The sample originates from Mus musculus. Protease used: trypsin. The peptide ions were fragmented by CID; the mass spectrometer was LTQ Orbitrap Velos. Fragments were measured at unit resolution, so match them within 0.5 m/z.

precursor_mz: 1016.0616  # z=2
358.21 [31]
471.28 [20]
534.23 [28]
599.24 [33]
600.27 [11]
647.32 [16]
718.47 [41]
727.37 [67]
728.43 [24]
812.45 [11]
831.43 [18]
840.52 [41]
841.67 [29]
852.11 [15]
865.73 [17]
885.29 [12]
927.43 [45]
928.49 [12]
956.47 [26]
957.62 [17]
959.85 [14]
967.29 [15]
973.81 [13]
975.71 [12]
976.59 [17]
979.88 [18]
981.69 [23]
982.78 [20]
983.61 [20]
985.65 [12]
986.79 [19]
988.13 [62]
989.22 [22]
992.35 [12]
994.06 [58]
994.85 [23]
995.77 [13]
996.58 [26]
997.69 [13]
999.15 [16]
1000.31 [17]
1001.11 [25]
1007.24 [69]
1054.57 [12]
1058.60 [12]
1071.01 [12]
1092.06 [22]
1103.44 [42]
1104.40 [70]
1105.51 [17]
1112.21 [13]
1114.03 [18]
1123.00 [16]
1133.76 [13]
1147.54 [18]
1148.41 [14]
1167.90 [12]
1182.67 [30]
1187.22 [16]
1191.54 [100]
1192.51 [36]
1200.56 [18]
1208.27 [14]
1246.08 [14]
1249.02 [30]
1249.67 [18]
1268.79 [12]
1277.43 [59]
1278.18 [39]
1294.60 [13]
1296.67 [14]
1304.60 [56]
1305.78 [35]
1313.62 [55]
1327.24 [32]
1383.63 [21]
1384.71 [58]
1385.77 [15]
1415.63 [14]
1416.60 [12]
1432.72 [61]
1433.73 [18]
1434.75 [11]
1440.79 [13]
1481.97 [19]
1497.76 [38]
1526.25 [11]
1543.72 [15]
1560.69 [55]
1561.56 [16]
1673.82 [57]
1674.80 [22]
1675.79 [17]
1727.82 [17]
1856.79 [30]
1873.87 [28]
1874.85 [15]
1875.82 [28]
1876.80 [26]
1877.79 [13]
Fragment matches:
- 534.23: y4
- 647.32: y5 +L
- 718.47: y6 +A
- 831.43: y7 +L
- 1104.40: y9 +SW
- 1191.54: y10 +S
- 1304.60: y11 +L
- 1432.72: y12 +Q
- 1560.69: y13 +Q
- 1673.82: y14 +L
- 358.21: b1 +[+229.1629]-Q
- 471.28: b2 +L
- 599.24: b3 +Q
- 727.37: b4 +Q
- 840.52: b5 +L
- 927.43: b6 +S
- 1200.56: b8 +SW
- 1313.62: b9 +L
- 1384.71: b10 +A
- 1497.76: b11 +L
- 1727.82: b13 +TE
- 1856.79: b14 +E
- 1415.63: y12-NH3
- 1543.72: y13-NH3
- 996.58: b7-H2O
- 1182.67: b8-H2O
- 1296.67: b9-NH3
- 812.45: a5
- 1007.24: precursor-H2O 2+
- 600.27: b3 M+1
- 728.43: b4 M+1
- 841.67: b5 M+1
- 928.49: b6 M+1
- 997.69: b7-H2O M+1
- 1105.51: y9 M+1
- 1192.51: y10 M+1
- 1305.78: y11 M+1
- 1385.77: b10 M+1
- 1416.60: y12-NH3 M+1
- 1433.73: y12 M+1
- 1561.56: y13 M+1
- 1674.80: y14 M+1
Shortlist: {"[+229.1629]-QLQQLSSWLALTEER": "secure"}
Theoretical neutral mass: 2030.0999 Da; Explained intensity: 54%; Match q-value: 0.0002; Taxon: Mus musculus; Observed mass: 2030.109 Da